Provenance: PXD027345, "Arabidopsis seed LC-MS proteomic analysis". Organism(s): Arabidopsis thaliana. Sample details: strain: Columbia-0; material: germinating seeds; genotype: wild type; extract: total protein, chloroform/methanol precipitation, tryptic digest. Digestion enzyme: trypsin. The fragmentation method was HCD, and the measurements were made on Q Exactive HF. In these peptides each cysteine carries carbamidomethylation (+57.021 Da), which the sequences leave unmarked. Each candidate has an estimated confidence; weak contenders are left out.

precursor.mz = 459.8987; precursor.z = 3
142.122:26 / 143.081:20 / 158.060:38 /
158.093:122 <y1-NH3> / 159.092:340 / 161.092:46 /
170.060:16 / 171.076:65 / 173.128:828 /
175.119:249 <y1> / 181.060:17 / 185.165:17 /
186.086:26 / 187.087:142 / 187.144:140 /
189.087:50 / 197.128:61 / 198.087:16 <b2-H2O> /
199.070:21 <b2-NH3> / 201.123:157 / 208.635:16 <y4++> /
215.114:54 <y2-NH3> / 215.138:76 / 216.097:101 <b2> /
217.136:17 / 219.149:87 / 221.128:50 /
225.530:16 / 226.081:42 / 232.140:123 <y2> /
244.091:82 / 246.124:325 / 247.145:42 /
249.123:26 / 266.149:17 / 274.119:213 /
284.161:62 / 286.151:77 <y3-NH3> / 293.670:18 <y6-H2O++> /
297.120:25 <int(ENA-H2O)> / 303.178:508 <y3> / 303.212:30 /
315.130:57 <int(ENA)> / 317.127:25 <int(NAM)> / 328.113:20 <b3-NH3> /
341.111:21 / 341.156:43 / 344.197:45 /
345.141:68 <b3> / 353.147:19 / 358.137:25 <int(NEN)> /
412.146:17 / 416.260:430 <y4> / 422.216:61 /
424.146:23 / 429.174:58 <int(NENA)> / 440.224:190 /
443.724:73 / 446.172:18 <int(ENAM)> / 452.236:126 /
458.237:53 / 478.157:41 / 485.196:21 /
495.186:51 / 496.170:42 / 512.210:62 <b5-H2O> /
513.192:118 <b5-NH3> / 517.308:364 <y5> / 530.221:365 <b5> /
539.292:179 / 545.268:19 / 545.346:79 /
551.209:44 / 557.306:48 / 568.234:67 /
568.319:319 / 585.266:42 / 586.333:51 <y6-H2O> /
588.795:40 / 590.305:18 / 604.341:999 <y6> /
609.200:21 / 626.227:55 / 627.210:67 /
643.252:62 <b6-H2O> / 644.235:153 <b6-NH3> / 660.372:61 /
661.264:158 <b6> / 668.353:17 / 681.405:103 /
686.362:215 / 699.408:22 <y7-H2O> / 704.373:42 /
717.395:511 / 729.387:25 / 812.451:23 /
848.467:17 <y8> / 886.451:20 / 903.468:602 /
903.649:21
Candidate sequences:
1) TNENAMISTLAGR (confidence 99%)
Monoisotopic mass: 1376.6718 Da | Backbone bonds with an ion: 10 of 12 | Residues whose order the peaks leave open: T1-N2, N4-A5